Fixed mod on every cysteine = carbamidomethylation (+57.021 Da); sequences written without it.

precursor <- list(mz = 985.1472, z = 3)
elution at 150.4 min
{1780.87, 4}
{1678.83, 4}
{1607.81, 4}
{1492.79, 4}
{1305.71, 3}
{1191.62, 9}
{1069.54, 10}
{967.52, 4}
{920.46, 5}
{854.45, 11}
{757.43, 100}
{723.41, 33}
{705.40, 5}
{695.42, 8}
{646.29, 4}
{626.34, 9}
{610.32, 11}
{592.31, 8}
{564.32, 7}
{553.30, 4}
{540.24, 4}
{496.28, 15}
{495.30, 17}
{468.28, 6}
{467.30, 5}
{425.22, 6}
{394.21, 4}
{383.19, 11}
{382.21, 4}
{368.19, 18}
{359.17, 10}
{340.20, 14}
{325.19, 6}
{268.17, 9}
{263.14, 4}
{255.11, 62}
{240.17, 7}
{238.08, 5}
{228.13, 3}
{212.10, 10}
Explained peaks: 920.46 y7, 1191.62 y10, 1492.79 y13, 1607.81 y14, 1069.54 y19++, 255.11 b2, 368.19 b3, 425.22 b4, 540.24 b5, 238.08 b2-NH3, 340.20 a3, 359.17 int FPN, 646.29 int PNFTAD
Proposed peptides:
1. (+43.01)-PNLGDEFPNFTADSTIGTINFHDFIK (0.40)

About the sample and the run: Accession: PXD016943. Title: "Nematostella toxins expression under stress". Species of origin: Nematostella vectensis. The sample: material: whole polyps (3 females pooled); strain: North Carolina population; treatment: control (20 °C, normal conditions). Digestion enzyme: trypsin. Instrument: Q Exactive, HCD.